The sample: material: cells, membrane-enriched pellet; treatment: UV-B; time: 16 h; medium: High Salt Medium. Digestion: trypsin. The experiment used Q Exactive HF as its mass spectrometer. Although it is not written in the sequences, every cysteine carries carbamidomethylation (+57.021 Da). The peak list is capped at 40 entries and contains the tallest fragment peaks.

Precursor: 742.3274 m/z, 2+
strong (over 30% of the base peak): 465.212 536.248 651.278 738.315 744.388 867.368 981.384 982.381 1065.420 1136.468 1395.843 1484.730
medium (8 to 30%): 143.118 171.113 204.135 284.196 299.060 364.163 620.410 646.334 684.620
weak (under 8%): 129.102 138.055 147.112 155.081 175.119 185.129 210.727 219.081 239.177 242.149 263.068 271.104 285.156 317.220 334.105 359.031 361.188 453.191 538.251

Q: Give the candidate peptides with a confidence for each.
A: GILAM(ox)DESN(deam)ATCGK
Chance of being right: 99%

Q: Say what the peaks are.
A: {"147.11": "y1", "204.14": "y2", "364.16": "y3", "465.21": "y4", "536.25": "y5", "651.28": "y6", "738.32": "y7", "867.37": "y8", "982.38": "y9", "171.11": "b2", "284.20": "b3", "129.10": "y1-H2O", "1065.42": "y10-CH4SO", "143.12": "a2", "185.13": "LA internal", "219.08": "AM(ox) internal", "263.07": "M(ox)D internal", "334.11": "AM(ox)D internal"}

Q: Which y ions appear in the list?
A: y1, y2, y3, y4, y5, y6, y7, y8 and y9.

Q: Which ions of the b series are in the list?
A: b2 and b3.